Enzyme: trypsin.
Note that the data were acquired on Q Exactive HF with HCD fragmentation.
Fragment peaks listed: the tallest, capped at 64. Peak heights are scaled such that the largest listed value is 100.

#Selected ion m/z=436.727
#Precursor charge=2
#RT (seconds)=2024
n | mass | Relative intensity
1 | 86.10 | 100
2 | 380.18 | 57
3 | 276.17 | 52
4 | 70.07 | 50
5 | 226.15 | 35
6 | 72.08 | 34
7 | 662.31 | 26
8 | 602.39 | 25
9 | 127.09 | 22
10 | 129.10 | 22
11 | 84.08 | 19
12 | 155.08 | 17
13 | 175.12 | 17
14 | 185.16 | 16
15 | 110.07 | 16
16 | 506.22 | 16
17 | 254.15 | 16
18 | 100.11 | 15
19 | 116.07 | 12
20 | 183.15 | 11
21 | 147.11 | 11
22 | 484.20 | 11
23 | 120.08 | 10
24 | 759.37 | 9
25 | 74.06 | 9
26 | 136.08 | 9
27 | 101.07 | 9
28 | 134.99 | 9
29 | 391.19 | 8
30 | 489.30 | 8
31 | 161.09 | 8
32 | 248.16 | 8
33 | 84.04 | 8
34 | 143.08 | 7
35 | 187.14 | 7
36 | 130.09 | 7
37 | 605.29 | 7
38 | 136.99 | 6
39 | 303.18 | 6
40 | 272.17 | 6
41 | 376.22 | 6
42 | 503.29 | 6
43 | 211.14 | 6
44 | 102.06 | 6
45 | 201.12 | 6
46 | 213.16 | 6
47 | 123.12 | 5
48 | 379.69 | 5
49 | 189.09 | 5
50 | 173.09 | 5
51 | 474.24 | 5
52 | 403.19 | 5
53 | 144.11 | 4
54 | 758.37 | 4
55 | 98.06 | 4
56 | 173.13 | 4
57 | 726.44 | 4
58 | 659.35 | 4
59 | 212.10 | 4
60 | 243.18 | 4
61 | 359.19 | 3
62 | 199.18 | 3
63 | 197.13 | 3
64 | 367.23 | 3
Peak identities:
  86.10 L/I immonium
  380.18 y(7)^2+
  276.17 y(2)
  70.07 P immonium
  72.08 V immonium
  662.31 y(6)
  127.09 int(PG-CO)
  155.08 int(PG)
  175.12 y(1)
  506.22 y(4)
  254.15 int(PGV)
  183.15 a(2)
  484.20 int(PGVN(deam)D)
  759.37 y(7)
  74.06 T immonium
  391.19 y(3)
  605.29 y(5)
  211.14 b(2)
  367.23 b(4)
Interpretation: LPGVN(deam)DTR
Probability: 99%
Theoretical neutral mass: 871.4399 Da
Intensity explained: 55%
Bonds covered: 7 of 7
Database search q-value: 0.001
Order not shown by the fragments: none